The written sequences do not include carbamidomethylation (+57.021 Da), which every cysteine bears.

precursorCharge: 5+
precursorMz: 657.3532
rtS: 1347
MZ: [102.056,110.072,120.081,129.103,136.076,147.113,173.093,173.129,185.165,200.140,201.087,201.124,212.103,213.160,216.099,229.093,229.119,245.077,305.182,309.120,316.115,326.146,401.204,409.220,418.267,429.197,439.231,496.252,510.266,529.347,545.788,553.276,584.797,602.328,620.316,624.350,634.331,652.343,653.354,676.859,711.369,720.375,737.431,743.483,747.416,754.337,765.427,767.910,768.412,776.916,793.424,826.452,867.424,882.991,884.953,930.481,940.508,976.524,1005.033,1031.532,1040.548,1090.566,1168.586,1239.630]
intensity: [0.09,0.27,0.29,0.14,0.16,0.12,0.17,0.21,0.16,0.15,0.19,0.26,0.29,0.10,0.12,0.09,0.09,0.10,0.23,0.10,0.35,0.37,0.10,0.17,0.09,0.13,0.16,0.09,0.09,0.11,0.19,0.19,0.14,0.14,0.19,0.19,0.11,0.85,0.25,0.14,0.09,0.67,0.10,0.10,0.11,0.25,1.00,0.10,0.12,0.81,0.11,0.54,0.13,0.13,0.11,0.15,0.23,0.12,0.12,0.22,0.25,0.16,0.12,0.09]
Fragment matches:
- 102.056: imm E
- 110.072: imm H
- 120.081: imm F
- 129.103: y1-H2O
- 147.113: y1
- 173.093: internal AE-CO
- 185.165: internal VL-CO
- 201.087: internal AE
- 201.124: y4-NH3^2
- 212.103: internal PN
- 213.160: internal VL
- 229.093: internal NN
- 229.119: internal DI
- 245.077: internal ED
- 305.182: y3
- 316.115: internal AED
- 326.146: internal PNN
- 409.220: b4
- 418.267: y4
- 429.197: internal IAED
- 439.231: internal LPNN
- 496.252: b5
- 510.266: internal PNNIA
- 545.788: b11^2
- 553.276: b6
- 584.797: y10^2
- 602.328: b12^2
- 620.316: y11^2
- 624.350: a7
- 634.331: b7-H2O
- 652.343: b7
- 676.859: y12^2
- 711.369: y13-H2O^2
- 720.375: y13^2
- 737.431: a8
- 747.416: b8-H2O
- 765.427: b8
- 767.910: y14-H2O^2
- 768.412: y14-H2O^2+i
- 776.916: y14^2
- 793.424: y7
- 826.452: y15^2
- 882.991: y16^2
- 930.481: y8
- 940.508: y17^2
- 976.524: b10
- 1005.033: y18^2
- 1031.532: y9
- 1040.548: y19^2
- 1090.566: b11
- 1168.586: y10
- 1239.630: y11
Suggested sequence: SAIHSGVLPNNIAEDIVLSIAHTHNNFIGTK
Conf.: secure, 99%
PTMs: none
Calculated monoisotopic mass: 3281.7157 Da
Matched intensity: 86%
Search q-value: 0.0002
Species: Plasmodium falciparum
Residues the ladder does not order: S1-H4, P9-N10, N25-F27, G29-T30

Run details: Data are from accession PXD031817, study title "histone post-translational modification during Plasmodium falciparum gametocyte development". Derived from Plasmodium falciparum 3D7. The study characterizes histone post-translational modifications in Plasmodium falciparum gametocytes across development. Histones were extracted from early (day 4, stage II), middle (day 8, stage III-IV) and late (day 12, stage V) gametocytes and analysed by mass spectrometry. Sample details: strain: 3D7; material: gametocytes; extract: acid-extracted histones, in-gel digest. Cleaved with trypsin. Spectra were acquired on Q Exactive Plus.